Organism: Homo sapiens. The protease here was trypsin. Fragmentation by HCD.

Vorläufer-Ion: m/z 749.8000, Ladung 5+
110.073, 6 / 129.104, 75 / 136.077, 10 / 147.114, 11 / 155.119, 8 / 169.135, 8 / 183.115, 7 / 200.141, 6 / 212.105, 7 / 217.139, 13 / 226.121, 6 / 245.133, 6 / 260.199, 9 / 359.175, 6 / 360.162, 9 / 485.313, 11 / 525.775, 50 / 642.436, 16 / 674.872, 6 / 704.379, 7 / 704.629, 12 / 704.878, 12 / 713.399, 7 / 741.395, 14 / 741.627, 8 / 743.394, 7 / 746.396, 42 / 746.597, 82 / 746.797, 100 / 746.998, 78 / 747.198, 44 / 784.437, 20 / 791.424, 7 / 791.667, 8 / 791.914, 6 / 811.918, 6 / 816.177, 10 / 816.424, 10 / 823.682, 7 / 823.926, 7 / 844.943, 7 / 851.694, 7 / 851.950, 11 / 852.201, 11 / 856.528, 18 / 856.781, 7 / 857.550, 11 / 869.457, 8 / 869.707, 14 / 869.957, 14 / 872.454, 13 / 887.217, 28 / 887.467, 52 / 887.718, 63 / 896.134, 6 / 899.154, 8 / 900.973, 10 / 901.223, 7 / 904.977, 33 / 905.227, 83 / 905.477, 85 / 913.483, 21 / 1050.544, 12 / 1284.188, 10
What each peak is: prec-NH3(5+) iso2 = 746.797 | prec-NH3(5+) iso1 = 746.597 | prec-NH3(5+) iso3 = 746.998 | y1-H2O = 129.104 | y9(2+) = 525.775 | prec-NH3(5+) = 746.396 | y8 = 913.483 | y7 = 784.437 | y9 = 1050.544 | y4 = 485.313 | y1 = 147.114 | b22(2+) = 1284.188 | immonium Y = 136.077 | y2 = 260.199 | b23(3+) = 899.154 | b2-NH3 = 183.115 | y6 = 713.399 | b2 = 200.141 | y12(2+) = 674.872 | immonium H = 110.073
First choice: KAAALEFLNRFEEAKRTYEEGLKHEANNPQLK
Assignment confidence: high
Formula: C166H262N48O51
Calculated monoisotopic mass: 3743.9384 Da
Error: +6.7 ppm
Matched intensity: 44%
Source protein: Stress-induced-phosphoprotein 1 (STIP1, P31948)
Protein positions: 78-109
Neutral mass: 3743.964 Da
Order not fixed by the main ion series: K1-A2, A3-E20, G21-L22, P29-Q30